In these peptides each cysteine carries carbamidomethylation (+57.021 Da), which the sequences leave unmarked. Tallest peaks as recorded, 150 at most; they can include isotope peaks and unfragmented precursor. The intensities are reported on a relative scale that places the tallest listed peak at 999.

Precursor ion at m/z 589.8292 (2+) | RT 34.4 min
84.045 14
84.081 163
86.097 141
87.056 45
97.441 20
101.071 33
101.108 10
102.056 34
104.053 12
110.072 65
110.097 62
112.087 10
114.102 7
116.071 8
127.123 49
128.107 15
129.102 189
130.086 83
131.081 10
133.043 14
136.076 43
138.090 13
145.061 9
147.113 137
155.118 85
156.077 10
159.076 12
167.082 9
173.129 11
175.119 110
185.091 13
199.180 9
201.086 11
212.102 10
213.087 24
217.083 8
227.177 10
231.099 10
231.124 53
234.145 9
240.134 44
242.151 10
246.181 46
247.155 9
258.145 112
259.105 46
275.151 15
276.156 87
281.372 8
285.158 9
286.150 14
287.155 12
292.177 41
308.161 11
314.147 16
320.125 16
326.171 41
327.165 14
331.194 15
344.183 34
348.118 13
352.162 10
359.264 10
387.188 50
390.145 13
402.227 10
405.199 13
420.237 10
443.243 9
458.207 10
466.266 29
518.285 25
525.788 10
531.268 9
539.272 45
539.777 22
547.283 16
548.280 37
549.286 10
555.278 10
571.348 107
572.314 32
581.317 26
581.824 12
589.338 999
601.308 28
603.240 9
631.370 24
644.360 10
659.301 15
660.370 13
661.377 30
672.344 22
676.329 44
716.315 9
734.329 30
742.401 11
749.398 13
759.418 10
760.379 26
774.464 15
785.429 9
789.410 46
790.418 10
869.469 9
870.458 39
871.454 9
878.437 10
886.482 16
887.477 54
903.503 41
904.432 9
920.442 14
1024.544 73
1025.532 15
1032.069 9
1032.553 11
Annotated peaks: 147.113 = y1; 276.156 = y2; 405.199 = y3; 518.285 = y4; 631.370 = y5; 759.418 = y6; 887.477 = y7; 1024.544 = y8; 155.118 = b1; 292.177 = b2; 420.237 = b3; 661.377 = b5; 331.194 = b5²⁺; 774.464 = b6; 903.503 = b7; 1032.553 = b8; 129.102 = y1-H2O; 130.086 = y1-NH3; 258.145 = y2-H2O; 387.188 = y3-H2O; 742.401 = y6-NH3; 869.469 = y7-H2O; 870.458 = y7-NH3; 275.151 = b2-NH3; 402.227 = b3-H2O; 531.268 = b4-NH3; 644.360 = b5-NH3; 886.482 = b7-NH3; 443.243 = b7-H2O²⁺; 127.123 = a1; 581.317 = p-NH3²⁺; 199.180 = LL-CO internal; 227.177 = LL internal; 242.151 = QL internal; 84.045 = imm(E-H2O); 84.081 = imm(K-NH3); 86.097 = imm(L/I); 101.071 = imm(Q); 101.108 = imm(K); 102.056 = imm(E); 110.072 = imm(H); 581.824 = p-NH3²⁺ M+1; 871.454 = y7-NH3 M+1
Likeliest peptide: [Delta:H(2)C(2)]-KHQQLLEEK
Certainty: fairly high, 90%
Runners-up: none found
PTMs: an acetaldehyde adduct on the N-terminus; Calculated monoisotopic mass: 1177.6455 Da; Precursor error: -1.4 ppm; Share of listed intensity explained: 41%; Bonds covered: 8 of 8; Observed mass: 1177.644 Da

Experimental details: Sample organism: Mus musculus. The sample: material: whole brain lysate immunoprecipitate; treatment: control IgG IP; extract: gel plug in-gel tryptic digest. Peptides were produced with trypsin as the protease. MS used: Q Exactive Plus.